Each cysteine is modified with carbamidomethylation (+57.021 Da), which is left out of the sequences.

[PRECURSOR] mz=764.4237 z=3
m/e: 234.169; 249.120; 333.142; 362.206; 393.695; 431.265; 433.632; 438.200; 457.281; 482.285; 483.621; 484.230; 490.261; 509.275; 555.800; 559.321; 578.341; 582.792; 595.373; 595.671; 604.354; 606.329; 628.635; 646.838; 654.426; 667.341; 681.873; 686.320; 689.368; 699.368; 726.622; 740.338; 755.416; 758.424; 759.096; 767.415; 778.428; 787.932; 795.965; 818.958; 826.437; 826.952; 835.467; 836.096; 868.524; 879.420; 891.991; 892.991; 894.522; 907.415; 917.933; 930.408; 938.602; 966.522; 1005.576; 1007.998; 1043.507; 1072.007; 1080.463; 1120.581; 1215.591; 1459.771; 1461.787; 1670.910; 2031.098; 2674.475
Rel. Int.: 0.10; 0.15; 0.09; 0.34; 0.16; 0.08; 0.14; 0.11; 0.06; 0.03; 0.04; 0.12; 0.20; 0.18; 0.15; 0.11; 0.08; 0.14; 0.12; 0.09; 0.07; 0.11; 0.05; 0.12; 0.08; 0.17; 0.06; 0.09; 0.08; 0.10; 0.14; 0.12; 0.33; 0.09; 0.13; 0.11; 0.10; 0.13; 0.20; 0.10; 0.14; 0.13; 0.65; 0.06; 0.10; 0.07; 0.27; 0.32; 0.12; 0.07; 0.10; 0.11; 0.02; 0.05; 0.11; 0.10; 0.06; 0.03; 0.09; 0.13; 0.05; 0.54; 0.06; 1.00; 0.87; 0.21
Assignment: LFTFLPLPEIDHIMQLHVK (prob. 99%)
Modifications: none; Matched intensity: 40%; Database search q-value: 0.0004; Source protein: Tyrosine--tRNA ligase, mitochondrial (Yars2, Q8BYL4); Organism: Mus musculus; Precursor neutral mass: 2290.249 Da; Order not shown by the fragments: L1-F2, P6-L7, E9-I10, M14-K19
What each peak is: 362.206 = b3 | 509.275 = b4 | 604.354 = b5-H2O | 681.873 = y11²⁺ | 755.416 = y6 | 758.424 = parent-H2O³⁺ | 778.428 = y13-NH3²⁺ | 826.437 = y14-H2O²⁺ | 826.952 = y14-NH3²⁺ | 835.467 = y14²⁺ | 868.524 = y7 | 891.991 = y15²⁺ | 1005.576 = y8 | 1120.581 = y9 | 1459.771 = y12 | 2031.098 = y17

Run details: The sample comes from Mus musculus. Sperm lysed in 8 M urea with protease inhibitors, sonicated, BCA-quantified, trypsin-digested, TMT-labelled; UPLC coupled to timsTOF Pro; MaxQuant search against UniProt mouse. Conditions of this sample: material: sperm from caudal epididymis; time: 8 weeks old; multiplexed genotypes: Tmem232 knockout and wild type. Proteins were cut into peptides with trypsin. Mass spectrometer used: timsTOF Pro. Peaks come from MaxQuant's processed lists, in which most multiply charged fragments are given as 1+.